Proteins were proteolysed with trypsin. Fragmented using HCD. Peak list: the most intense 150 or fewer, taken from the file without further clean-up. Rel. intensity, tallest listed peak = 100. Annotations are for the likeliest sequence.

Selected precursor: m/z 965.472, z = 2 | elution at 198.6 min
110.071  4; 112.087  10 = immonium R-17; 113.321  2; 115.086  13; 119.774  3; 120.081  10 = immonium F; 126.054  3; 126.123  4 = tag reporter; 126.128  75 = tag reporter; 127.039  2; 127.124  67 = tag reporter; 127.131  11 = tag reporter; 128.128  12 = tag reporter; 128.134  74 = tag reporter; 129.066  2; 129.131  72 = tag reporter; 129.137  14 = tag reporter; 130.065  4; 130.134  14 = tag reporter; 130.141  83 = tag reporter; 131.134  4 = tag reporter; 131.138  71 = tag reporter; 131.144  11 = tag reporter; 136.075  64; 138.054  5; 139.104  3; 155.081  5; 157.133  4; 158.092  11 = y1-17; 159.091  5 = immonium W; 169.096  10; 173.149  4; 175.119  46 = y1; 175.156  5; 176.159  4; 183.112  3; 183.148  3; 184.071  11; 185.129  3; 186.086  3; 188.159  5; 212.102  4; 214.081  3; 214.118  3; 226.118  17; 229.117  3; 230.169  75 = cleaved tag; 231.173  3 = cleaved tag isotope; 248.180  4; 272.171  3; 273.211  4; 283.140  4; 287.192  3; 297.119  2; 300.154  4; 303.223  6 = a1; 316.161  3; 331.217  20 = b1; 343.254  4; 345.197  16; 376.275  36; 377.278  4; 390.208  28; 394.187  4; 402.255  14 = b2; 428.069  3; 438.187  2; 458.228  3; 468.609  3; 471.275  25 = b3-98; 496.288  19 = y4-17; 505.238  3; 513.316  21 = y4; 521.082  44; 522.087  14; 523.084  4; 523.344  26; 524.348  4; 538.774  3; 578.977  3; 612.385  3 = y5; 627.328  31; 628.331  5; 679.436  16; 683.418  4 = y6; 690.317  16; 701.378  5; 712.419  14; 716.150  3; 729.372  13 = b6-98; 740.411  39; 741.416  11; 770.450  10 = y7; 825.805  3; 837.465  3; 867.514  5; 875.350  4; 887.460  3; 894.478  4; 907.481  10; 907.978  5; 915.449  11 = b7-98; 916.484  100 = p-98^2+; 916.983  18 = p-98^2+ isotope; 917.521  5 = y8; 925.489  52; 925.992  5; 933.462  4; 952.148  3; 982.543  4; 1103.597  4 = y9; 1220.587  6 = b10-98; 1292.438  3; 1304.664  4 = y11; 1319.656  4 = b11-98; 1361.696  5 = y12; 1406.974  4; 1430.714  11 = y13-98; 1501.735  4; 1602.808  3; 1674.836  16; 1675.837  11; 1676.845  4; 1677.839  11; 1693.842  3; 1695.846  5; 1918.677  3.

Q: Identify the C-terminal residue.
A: R, arginine.

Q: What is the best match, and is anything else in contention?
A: [TMT6plex]-TAS[Phospho]GSNWFSAVPQLR (confidence 99%)

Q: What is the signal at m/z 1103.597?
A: The ion at m/z 1103.597 is y9, corresponding to the last 9 residues (WFSAVPQLR), charge 1+.

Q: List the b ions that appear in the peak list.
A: b1 and b2.

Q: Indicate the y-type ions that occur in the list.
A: y1, y4, y5, y6, y7, y8, y9, y11 and y12.

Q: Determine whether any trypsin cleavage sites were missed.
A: Count: 0.